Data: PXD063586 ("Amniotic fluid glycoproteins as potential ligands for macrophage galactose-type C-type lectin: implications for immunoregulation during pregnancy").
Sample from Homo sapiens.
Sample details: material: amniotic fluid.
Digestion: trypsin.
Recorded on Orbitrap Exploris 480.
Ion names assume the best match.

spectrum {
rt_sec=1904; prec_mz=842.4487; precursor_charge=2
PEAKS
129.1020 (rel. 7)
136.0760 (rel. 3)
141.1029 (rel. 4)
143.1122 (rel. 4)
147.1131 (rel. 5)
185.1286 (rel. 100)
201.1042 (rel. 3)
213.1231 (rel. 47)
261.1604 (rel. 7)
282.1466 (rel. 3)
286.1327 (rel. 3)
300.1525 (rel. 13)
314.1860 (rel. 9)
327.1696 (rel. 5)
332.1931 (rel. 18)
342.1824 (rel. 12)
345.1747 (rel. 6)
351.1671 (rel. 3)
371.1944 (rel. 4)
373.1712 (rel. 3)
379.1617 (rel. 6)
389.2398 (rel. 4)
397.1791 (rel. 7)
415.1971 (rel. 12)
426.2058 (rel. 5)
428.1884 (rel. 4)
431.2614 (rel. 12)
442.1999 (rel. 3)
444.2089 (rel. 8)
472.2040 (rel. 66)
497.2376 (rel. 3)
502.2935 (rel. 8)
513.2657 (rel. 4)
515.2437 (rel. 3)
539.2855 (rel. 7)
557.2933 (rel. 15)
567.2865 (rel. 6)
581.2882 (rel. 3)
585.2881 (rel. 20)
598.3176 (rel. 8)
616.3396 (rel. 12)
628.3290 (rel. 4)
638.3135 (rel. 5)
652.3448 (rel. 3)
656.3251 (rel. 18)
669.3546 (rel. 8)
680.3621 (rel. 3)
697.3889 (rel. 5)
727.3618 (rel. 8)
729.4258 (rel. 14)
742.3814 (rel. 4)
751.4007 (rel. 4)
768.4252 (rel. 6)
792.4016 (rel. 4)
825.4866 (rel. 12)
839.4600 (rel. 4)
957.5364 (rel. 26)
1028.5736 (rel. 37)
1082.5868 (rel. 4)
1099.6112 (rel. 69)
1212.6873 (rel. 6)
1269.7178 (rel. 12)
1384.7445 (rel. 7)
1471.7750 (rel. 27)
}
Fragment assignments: y1 (147.1131), y3 (332.1931), y4 (431.2614), y5 (502.2935), y6 (616.3396), y7 (729.4258), y9 (957.5364), y10 (1028.5736), y11 (1099.6112), y12 (1212.6873), y13 (1269.7178), y14 (1384.7445), y15 (1471.7750), b2 (213.1231), b3 (300.1525), b5 (472.2040), b6 (585.2881), b7 (656.3251), b8 (727.3618), y1-H2O (129.1020), y11-NH3 (1082.5868), b3-H2O (282.1466), b7-H2O (638.3135), a2 (185.1286), a5 (444.2089), a6 (557.2933), a7 (628.3290), int AALD (371.1944), int SDGI (373.1712)
Possible sequences:
- [+26.0157]-SVSDGIAALDLNAVANK | 85%
- something unlisted | 15%
Modified residues: an acetaldehyde adduct on the N-terminus; Calculated monoisotopic mass: 1682.8839 Da; Error: -0.6 ppm; Explained intensity: 76%; Organism: Homo sapiens